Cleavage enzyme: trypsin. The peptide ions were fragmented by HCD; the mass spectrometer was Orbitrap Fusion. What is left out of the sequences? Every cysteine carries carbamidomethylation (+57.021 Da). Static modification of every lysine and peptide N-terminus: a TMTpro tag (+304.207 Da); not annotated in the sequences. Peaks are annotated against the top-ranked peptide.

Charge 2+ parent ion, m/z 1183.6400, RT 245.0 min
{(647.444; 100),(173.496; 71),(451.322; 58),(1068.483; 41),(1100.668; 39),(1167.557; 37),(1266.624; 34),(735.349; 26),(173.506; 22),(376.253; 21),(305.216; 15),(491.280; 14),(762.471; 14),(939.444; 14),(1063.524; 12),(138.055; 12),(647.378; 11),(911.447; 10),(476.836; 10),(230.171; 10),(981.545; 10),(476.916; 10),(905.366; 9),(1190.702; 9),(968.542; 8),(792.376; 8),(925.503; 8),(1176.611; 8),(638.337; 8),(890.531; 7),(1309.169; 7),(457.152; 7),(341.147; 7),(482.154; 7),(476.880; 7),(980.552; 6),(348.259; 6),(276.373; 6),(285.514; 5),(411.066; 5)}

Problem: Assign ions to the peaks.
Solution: 647.44 (y3+) | 451.32 (y1+) | 1068.48 (b7+) | 1100.67 (y7+) | 1167.56 (b8+) | 1266.62 (b9+) | 735.35 (b4+) | 376.25 (b1+) | 305.22 (whole tag) | 491.28 (b2+) | 762.47 (y4+) | 939.44 (b6+) | 911.45 (a6+) | 792.38 (b5+) | 890.53 (y5+) | 341.15 (int. QDP) | 348.26 (a1+)

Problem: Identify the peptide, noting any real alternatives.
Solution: ADEDGFEVVPIQDPVK (confidence 0.99)